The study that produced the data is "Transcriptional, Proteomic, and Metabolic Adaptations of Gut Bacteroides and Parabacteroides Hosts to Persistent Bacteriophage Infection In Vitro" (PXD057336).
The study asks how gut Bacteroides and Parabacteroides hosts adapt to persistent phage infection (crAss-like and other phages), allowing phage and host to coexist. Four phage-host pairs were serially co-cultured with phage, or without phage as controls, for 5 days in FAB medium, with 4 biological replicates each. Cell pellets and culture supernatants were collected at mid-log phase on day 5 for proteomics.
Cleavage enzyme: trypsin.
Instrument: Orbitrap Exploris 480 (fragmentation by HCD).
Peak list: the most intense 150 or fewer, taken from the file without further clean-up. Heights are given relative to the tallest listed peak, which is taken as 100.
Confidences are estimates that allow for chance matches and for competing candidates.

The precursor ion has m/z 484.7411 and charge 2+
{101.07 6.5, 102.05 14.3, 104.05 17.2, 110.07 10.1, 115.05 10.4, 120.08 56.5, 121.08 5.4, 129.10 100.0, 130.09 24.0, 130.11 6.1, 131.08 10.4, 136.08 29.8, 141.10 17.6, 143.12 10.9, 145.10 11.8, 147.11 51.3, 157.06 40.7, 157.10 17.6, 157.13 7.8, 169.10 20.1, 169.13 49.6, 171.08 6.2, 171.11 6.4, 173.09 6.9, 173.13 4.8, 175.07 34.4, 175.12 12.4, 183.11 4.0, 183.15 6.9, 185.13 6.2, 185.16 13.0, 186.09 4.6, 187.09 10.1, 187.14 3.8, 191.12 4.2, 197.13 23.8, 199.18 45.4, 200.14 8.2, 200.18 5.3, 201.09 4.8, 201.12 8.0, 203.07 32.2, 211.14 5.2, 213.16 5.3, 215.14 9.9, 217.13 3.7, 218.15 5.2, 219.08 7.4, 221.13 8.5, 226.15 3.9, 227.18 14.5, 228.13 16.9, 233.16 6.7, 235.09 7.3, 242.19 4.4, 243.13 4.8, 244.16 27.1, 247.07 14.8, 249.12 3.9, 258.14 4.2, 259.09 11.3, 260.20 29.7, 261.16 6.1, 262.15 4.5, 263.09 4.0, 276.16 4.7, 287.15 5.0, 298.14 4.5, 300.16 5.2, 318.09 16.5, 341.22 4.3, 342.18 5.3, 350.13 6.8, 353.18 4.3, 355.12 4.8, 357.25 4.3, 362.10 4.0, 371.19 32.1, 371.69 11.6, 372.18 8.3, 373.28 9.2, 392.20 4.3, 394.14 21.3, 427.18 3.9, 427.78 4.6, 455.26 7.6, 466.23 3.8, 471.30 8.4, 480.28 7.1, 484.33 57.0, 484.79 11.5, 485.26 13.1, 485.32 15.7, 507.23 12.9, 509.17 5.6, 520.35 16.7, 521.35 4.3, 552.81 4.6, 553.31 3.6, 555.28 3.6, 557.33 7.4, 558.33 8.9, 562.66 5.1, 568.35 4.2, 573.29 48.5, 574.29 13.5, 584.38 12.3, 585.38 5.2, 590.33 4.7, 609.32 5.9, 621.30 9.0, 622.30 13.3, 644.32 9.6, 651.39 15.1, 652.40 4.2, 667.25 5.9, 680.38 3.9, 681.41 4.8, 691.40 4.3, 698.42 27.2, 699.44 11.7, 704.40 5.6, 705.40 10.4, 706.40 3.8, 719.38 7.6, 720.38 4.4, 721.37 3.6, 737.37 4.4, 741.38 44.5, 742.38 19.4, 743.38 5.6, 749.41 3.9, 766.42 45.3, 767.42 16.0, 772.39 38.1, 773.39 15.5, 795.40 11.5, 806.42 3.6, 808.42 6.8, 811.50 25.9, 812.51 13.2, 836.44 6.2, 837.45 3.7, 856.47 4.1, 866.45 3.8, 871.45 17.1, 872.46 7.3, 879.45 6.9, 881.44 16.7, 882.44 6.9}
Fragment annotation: 147.11 (y1) | 260.20 (y2) | 373.28 (y3) | 520.35 (y4) | 651.39 (y5) | 766.42 (y6) | 881.44 (y7) | 203.07 (b2) | 318.09 (b3) | 129.10 (y1-H2O) | 130.09 (y1-NH3) | 242.19 (y2-H2O) | 175.07 (a2) | 362.10 (int DDM) | 392.20 (int MFI) | 394.14 (int DMF) | 507.23 (int DMFI) | 509.17 (int DDMF) | 104.05 (Imm-M) | 120.08 (Imm-F) | 121.08 (Imm-F isotope) | 130.11 (y1-H2O isotope) | 521.35 (y4 isotope) | 652.40 (y5 isotope) | 767.42 (y6 isotope) | 882.44 (y7 isotope)
Plausible peptides:
* SDDMFIIK, 0.99
Modifications: none; Elemental formula: C43H69N9O14S; Theoretical neutral mass: 967.4685 Da; Cleavages seen: 7 of 7; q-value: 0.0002; Observed mass: 967.468 Da